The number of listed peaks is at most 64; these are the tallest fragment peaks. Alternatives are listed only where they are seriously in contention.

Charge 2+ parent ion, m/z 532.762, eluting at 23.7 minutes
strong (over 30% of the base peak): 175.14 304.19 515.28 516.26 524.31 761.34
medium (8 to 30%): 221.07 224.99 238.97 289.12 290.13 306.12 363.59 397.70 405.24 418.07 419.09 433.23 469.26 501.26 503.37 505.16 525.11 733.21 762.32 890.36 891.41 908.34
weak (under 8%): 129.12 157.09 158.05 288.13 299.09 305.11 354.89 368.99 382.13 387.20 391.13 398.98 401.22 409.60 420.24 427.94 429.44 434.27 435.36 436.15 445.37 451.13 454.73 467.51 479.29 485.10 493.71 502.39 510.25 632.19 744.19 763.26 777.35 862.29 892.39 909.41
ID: RMSKEEER
Match probability: 99%
Mods: none
Formula: C41H73N15O16S
Matched intensity: 31%
Bond coverage: 6 of 7
Protein: Nuclear factor 1 A-type (Nfia, Q02780)
Protein's organism: Mus musculus
Observed mass: 1063.509 Da
Peak assignments:
304.19: y2
761.34: b6
175.14: y1
503.37: b4
890.36: b7
762.32: b6 iso1
908.34: y7
433.23: y3
157.09: y1-H2O
129.12: a1
288.13: b2
632.19: b5
454.73: y7++
777.35: y6
909.41: y7 iso1

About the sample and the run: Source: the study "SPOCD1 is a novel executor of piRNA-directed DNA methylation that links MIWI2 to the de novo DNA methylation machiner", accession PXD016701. Derived from Mus musculus. Sample conditions: material: foetal testis; time: embryonic day 16.5; genotype: Spocd1 HA-tagged (Spocd1HA/+); treatment: benzonase; extract: anti-HA immunoprecipitation. Cleaved with trypsin. Fragmentation: HCD; instrument: Orbitrap Fusion Lumos. The fragment scans are low resolution (about ±0.5 m/z).